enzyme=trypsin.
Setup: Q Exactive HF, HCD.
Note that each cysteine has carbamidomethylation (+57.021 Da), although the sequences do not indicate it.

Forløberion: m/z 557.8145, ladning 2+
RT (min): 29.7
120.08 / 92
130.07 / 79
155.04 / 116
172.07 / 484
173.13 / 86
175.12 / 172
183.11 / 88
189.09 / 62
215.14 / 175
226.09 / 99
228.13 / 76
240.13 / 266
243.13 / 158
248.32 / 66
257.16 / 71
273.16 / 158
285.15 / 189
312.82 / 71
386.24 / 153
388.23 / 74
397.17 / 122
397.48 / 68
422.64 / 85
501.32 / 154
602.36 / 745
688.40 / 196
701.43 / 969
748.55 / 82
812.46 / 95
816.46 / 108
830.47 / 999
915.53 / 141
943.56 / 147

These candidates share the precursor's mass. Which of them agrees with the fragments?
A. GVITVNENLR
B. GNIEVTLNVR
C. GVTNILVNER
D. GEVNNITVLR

Choice B, GNIEVTLNVR.

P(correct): 99%
Fragment matches: y1 +R 175.12, y3 +NV 388.23, y4 +L 501.32, y5 +T 602.36, y6 +V 701.43, y7 +E 830.47, y8 +I 943.56, b2 +GN 172.07, b3 +I 285.15, y7-H2O 812.46, b2-NH3 155.04, b4-NH3 397.17, a3 257.16, int. TL 215.14, int. NI 228.13, int. IE 243.13